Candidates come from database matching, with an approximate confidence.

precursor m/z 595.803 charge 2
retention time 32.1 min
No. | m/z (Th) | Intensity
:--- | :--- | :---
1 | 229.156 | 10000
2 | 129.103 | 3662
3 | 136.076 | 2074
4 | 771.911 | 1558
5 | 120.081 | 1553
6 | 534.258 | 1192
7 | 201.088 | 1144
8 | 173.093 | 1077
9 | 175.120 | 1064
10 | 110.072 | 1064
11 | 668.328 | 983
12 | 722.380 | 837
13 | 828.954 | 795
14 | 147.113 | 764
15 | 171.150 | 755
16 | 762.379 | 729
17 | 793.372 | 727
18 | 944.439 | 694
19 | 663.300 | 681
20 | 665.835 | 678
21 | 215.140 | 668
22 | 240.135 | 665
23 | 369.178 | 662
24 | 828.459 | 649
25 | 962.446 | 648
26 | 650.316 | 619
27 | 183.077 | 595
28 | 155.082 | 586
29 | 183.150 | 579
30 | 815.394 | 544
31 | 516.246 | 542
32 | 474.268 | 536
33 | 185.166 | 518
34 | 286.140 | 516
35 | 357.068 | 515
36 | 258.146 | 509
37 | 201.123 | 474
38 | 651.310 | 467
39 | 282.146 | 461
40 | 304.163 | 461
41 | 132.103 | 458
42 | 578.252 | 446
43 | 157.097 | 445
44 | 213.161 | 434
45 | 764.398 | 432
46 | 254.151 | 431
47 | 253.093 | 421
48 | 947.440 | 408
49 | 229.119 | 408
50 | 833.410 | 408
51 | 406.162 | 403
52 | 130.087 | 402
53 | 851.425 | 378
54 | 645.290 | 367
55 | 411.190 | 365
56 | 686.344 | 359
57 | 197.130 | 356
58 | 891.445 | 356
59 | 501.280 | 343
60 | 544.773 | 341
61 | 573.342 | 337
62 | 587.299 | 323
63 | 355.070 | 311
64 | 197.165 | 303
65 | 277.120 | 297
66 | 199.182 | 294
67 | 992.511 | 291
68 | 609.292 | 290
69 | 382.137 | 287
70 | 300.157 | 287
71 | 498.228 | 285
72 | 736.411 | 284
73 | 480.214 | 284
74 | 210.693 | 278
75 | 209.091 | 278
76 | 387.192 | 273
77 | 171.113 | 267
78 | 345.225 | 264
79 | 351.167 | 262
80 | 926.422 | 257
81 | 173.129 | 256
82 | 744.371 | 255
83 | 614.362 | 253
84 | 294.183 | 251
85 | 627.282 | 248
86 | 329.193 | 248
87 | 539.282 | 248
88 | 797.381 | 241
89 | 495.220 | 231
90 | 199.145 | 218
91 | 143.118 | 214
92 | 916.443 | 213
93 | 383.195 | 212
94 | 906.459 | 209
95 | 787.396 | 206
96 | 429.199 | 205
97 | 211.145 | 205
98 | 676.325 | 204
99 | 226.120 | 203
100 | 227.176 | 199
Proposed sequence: EAVEKEFEPL (confident)
Molecular formula: C54H83N11O19
Monoisotopic mass: 1189.5867 Da
Matched intensity: 38%
Bonds covered: 7 of 9
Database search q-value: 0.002
Precursor neutral mass: 1189.591 Da
Cleavage: one end was not made by the enzyme
Ion assignments:
  229.156 y2
  120.081 Imm-F
  534.258 internal-EKEF
  201.088 b2
  173.093 a2
  668.328 b6-18
  944.439 b8-18
  369.178 internal-EKE-18
  962.446 b8
  183.077 b2-18
  815.394 b7-18
  282.146 b3-18
  132.103 y1
  833.410 b7
  406.162 internal-EFE
  411.190 b4-18
  686.344 b6
  891.445 y7
  300.157 b3
  387.192 internal-EKE
  539.282 b5-18
  429.199 b4
  211.145 y2-18

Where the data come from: Sample species: Homo sapiens. The sample was digested using trypsin. Which instrument? Orbitrap Fusion Lumos.